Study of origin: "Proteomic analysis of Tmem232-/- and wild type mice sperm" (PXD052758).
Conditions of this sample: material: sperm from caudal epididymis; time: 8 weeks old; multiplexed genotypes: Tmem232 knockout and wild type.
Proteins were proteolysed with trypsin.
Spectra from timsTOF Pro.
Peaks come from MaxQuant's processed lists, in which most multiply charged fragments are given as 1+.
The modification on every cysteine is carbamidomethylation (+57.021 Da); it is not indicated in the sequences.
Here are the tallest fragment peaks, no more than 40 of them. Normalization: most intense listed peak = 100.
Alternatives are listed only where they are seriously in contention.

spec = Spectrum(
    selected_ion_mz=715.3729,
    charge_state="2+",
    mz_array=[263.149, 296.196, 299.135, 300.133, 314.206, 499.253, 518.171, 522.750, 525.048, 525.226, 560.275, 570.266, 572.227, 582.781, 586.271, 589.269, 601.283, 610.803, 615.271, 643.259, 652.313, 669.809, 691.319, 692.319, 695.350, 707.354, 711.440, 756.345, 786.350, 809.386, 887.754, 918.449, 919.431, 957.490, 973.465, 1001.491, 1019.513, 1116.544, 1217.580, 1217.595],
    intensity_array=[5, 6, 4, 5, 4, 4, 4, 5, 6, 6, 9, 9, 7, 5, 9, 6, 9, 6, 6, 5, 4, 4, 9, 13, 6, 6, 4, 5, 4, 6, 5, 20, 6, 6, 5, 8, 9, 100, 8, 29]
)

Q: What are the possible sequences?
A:
1. VLTPTQVMNRPSS (prob. 99%)

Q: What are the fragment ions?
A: 296.196 b3-H2O, 314.206 b3, 560.275 y5, 691.319 y6, 918.449 y8, 1001.491 y9-H2O, 1019.513 y9, 1116.544 y10, 1217.595 y11

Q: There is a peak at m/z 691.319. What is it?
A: What appears at m/z 691.319 is y6, namely the last 6 residues (MNRPSS), charge 1+.

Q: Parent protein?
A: Phosphatidylethanolamine-binding protein 1 (Pebp1, P70296), residues 40 to 52.